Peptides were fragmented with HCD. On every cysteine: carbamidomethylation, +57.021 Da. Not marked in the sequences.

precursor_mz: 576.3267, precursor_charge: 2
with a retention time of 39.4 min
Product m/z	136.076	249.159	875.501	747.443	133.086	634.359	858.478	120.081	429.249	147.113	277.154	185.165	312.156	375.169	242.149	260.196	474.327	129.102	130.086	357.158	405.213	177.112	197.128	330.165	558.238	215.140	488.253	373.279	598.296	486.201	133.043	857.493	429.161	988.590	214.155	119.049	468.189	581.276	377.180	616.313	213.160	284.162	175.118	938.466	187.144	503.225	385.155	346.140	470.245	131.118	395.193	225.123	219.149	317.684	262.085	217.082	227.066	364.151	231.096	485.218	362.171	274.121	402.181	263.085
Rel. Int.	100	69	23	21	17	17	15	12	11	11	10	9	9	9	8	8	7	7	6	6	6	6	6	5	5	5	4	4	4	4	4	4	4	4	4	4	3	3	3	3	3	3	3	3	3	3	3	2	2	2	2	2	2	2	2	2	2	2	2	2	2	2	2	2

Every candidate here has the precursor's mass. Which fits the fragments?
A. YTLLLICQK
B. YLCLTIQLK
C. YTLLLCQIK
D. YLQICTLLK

D, that is, YLQICTLLK. b and y ions that find a matching peak: 2 for A, 5 for B, 3 for C and 11 for D.

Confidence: almost certain, 99%
Explained peaks:
y1: 147.113
y2: 260.196
y3: 373.279
y4: 474.327
y5: 634.359
y5^2: 317.684
y6: 747.443
y7: 875.501
y8: 988.590
b2: 277.154
b3: 405.213
y1-H2O: 129.102
y1-NH3: 130.086
y7-H2O: 857.493
y7-NH3: 858.478
y7-H2O^2: 429.249
a2: 249.159
internal-TL-CO: 187.144
internal-TL-H2O: 197.128
internal-LQ-CO: 214.155
internal-TL: 215.140
internal-LQ: 242.149
internal-CT: 262.085
internal-IC: 274.121
internal-ICT-H2O: 357.158
internal-ICT: 375.169
internal-QIC: 402.181
internal-ICTL: 488.253
internal-QICT: 503.225
C(cam) immonium: 133.043
Y immonium: 136.076